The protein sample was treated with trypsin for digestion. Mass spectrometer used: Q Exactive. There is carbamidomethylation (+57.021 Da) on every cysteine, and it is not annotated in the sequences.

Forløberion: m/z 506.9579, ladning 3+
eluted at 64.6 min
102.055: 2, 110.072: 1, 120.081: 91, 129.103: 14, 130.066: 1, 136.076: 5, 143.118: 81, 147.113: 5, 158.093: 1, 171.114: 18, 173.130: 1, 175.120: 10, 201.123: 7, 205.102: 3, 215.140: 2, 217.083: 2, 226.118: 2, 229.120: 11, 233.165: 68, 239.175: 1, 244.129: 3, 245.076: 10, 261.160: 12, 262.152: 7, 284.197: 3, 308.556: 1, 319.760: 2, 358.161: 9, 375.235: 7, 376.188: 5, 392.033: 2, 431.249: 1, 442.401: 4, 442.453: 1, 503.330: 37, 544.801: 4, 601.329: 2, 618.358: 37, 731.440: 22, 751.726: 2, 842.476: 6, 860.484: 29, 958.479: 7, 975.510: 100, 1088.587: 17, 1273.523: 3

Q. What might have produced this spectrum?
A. GIIFIDEIDKISR
Match confidence: firm, 99%

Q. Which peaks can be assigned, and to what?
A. 975.510 -> y8, 120.081 -> imm(F), 143.118 -> a2, 233.165 -> int IF-28, 618.358 -> y5, 503.330 -> y4, 860.484 -> y7, 731.440 -> y6, 171.114 -> b2, 1088.587 -> y9, 261.160 -> int IF, 229.120 -> int ID, 175.120 -> y1, 245.076 -> int DE, 358.161 -> int IDE, 375.235 -> y3, 958.479 -> y8-17, 262.152 -> y2, 201.123 -> int IS, 842.476 -> y7-18, 376.188 -> int FID, 544.801 -> y9^2, 244.129 -> int DK, 284.197 -> b3, 217.083 -> int DE-28, 102.055 -> imm(E), 601.329 -> y5-17, 173.130 -> int IS-28, 158.093 -> y1-17

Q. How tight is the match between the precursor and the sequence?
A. The error is +4.3 ppm relative to the theoretical m/z of 506.9557.

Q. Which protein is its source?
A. ATP-dependent Clp protease ATP-binding subunit ClpX (clpX, A0A0B7GR45, Treponema phagedenis), residues 176 to 188 (shared; other genes: 1).